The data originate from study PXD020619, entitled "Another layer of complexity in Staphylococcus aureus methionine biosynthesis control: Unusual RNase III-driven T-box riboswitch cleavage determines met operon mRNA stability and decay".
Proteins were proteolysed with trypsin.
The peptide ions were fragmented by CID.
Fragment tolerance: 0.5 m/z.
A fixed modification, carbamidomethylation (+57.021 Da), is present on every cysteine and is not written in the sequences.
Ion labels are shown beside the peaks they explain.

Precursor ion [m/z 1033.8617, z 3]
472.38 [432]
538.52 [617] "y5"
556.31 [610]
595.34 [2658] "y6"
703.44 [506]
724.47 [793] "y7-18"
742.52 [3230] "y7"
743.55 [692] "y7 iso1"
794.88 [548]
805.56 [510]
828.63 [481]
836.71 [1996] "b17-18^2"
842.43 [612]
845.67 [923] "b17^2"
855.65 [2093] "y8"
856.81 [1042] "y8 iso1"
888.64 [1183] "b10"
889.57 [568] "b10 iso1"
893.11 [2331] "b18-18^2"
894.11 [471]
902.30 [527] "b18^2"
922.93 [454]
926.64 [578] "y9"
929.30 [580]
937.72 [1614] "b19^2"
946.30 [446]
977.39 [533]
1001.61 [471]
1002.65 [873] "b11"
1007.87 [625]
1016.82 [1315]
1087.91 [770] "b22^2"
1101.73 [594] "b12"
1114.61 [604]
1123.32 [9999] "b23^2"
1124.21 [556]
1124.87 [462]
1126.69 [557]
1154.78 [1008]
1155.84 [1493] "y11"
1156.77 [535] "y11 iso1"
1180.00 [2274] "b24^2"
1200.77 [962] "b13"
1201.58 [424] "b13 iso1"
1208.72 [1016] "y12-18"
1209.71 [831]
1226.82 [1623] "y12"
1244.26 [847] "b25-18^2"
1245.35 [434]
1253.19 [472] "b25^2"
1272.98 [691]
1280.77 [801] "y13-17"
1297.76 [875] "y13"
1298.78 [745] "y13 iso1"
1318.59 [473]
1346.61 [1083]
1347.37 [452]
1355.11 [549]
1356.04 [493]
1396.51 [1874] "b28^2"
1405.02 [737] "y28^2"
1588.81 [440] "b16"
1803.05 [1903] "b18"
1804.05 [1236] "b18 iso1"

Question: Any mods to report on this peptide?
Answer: Yes. Mods: a heavy SILAC label on K31.

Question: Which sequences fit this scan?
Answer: GYAVGGGNVLNVVCDLTIAADNAIFGQTGPK(+8.01)
Reliability: 99%

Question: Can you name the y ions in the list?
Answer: y5, y6, y7, y8, y9, y11, y12, y13 and y28.

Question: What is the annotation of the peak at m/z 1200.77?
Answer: The ion b13 accounts for m/z 1200.77: the first 13 residues (GYAVGGGNVLNVV), charge 1+.

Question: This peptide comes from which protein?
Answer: 1,4-dihydroxy-2-naphthoyl-CoA synthase (menB, Q99V48), residues 116 to 146.